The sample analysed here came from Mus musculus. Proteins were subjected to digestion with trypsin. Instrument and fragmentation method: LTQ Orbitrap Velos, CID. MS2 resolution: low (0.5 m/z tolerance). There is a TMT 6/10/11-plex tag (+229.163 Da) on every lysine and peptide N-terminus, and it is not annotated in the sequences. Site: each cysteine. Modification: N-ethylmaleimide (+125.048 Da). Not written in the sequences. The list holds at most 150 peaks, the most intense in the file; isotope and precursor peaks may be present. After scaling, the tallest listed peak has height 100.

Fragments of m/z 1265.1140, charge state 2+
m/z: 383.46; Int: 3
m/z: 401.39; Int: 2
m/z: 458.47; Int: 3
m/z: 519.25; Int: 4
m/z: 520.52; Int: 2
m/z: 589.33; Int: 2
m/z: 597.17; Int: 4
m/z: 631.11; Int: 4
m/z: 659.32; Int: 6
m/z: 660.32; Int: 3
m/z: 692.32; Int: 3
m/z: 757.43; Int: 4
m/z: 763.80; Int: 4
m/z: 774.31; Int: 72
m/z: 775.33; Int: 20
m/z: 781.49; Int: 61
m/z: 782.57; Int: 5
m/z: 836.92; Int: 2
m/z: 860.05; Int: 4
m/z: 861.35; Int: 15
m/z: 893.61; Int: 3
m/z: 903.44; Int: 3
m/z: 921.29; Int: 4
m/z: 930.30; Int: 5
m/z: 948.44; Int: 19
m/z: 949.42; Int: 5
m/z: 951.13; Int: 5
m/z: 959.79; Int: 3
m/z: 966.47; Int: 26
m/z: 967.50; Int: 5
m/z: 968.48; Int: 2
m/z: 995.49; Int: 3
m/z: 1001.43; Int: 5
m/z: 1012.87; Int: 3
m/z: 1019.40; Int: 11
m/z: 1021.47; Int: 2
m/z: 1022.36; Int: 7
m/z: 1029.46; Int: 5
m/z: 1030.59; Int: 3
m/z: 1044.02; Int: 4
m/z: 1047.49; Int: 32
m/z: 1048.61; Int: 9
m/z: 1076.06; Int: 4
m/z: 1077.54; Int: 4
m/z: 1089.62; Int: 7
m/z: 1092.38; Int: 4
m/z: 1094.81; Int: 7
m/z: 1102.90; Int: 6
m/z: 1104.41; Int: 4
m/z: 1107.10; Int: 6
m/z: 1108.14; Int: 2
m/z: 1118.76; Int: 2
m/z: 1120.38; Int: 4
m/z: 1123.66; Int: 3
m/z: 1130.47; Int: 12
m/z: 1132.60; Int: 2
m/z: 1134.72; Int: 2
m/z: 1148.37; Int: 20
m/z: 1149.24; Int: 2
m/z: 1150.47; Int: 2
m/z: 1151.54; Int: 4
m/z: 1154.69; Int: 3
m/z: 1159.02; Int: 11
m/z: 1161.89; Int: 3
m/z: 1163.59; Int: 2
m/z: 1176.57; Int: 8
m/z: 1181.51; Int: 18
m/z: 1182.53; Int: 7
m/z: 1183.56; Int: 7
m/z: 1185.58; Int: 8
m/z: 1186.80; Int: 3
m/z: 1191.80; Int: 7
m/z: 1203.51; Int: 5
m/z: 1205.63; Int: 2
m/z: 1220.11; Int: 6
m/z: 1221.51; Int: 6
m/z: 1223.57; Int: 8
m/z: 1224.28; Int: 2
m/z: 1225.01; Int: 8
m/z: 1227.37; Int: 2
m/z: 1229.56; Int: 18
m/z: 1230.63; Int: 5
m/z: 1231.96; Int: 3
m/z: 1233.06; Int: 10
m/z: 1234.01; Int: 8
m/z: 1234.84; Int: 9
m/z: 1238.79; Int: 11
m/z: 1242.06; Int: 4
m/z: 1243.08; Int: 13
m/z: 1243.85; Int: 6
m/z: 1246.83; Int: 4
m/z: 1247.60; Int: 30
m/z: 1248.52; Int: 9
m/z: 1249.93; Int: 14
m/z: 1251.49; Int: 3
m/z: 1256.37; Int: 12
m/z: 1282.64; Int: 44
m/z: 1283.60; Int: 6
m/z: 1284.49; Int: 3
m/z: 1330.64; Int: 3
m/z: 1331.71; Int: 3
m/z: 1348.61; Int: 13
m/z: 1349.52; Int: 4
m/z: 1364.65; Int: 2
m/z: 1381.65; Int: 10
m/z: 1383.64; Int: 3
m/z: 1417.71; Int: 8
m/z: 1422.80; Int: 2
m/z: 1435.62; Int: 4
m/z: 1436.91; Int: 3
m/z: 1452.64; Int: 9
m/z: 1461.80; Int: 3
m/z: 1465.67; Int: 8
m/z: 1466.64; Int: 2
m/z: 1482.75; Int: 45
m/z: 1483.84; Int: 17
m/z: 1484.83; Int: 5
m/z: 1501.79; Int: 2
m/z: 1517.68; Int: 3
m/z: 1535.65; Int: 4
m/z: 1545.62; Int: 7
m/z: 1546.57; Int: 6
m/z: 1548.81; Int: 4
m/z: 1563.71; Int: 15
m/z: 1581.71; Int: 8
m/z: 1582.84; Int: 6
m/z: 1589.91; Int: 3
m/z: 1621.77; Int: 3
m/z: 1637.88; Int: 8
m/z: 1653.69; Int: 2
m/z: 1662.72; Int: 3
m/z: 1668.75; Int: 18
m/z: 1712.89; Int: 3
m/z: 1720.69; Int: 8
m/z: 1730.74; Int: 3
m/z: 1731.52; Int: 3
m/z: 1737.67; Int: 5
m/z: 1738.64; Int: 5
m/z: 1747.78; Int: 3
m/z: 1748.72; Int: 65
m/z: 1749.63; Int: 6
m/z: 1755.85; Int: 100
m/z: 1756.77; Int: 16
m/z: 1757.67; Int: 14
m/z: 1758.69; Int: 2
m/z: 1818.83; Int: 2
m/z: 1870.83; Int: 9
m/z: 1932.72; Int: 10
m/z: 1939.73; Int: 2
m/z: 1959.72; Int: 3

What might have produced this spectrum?
CNSDSSVTVTSQGQPSPVEPR
Reliability: confident, 99%

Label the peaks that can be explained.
[(781.49, "y7"), (966.47, "y9"), (1181.51, "y11"), (1282.64, "y12"), (1381.65, "y13"), (1482.75, "y14"), (1581.71, "y15"), (1668.75, "y16"), (1755.85, "y17"), (1870.83, "y18"), (659.32, "b3"), (774.31, "b4"), (861.35, "b5"), (1047.49, "b7"), (1148.37, "b8"), (1247.60, "b9"), (1348.61, "b10"), (1435.62, "b11"), (1563.71, "b12"), (1748.72, "b14"), (1932.72, "b16"), (1077.54, "y10-NH3"), (1163.59, "y11-H2O"), (1364.65, "y13-NH3"), (1465.67, "y14-NH3"), (930.30, "b6-H2O"), (1029.46, "b7-H2O"), (1130.47, "b8-H2O"), (1229.56, "b9-H2O"), (1330.64, "b10-H2O"), (1417.71, "b11-H2O"), (1545.62, "b12-H2O"), (1730.74, "b14-H2O"), (1019.40, "a7"), (948.44, "b6 or y9-H2O"), (1256.37, "prec-H2O^2"), (660.32, "b3 M+1"), (775.33, "b4 M+1"), (782.57, "y7 M+1"), (967.50, "y9 M+1"), (1030.59, "b7-H2O M+1"), (1048.61, "b7 M+1"), (1149.24, "b8 M+1"), (1182.53, "y11 M+1"), (1248.52, "b9 M+1"), (1283.60, "y12 M+1"), (1349.52, "b10 M+1"), (1466.64, "y14-NH3 M+1"), (1483.84, "y14 M+1"), (1546.57, "b12-H2O M+1"), (1582.84, "y15 M+1"), (1749.63, "b14 M+1"), (1756.77, "y17 M+1")]

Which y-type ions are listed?
y7, y9, y11, y12, y13, y14, y15, y16, y17 and y18.

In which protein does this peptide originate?
Ral GTPase-activating protein subunit alpha-2 (Ralgapa2, A3KGS3), residues 1577 to 1597.

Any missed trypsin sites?
No missed sites.